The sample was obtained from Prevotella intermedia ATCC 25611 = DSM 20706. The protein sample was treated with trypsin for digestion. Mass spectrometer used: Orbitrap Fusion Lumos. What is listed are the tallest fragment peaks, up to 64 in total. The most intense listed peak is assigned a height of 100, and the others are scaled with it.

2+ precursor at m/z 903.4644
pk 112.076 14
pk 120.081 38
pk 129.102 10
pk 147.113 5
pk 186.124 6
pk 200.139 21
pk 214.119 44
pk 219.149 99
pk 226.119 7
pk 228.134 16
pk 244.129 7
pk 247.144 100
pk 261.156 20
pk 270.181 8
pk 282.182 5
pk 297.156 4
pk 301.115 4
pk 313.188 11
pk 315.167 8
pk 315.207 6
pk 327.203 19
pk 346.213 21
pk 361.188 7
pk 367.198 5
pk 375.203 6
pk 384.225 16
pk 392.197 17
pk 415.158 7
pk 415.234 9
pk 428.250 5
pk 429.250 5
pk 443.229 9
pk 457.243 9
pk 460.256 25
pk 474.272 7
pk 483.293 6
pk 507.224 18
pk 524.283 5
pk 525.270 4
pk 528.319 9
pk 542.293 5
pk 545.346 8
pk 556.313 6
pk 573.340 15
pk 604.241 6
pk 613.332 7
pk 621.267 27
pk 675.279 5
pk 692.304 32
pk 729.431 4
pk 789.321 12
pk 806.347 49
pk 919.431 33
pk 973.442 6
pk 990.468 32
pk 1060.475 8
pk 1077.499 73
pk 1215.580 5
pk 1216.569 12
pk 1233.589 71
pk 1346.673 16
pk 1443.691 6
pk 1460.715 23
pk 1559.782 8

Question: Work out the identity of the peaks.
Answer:
y1 147.113
y2 261.156
y3 392.197
y4 507.224
y5 621.267
y6 692.304
y7 806.347
y8 919.431
y9 990.468
y10 1077.499
y11 1233.589
y12 1346.673
y13 1460.715
y14 1559.782
b2 247.144
b3 346.213
b4 460.256
b5 573.340
b6 729.431
y1-18 129.102
y2-17 244.129
y5-17 604.241
y6-17 675.279
y7-17 789.321
y9-17 973.442
y10-17 1060.475
y11-18 1215.580
y11-17 1216.569
y13-17 1443.691
b4-17 443.229
b5-17 556.313
a2 219.149
a5 545.346
internal VN-28 186.124
internal NI-28 200.139
internal VN 214.119
internal NI 228.134
internal IK[Formyl] 270.181
internal K[Formyl]SA-18 297.156
internal AND 301.115
internal VVN 313.188
internal K[Formyl]SA 315.167
internal VNI 327.203
internal NIK[Formyl] 384.225
internal NAND 415.158
internal IK[Formyl]SA 428.250
internal VNIK[Formyl] 483.293
Imm-F 120.081

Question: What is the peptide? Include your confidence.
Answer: FVVNIK[Formyl]SALNANDMNK
Assignment confidence: probable, 90%
Not ruled out: none in contention

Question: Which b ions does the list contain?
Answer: b2, b3, b4, b5 and b6.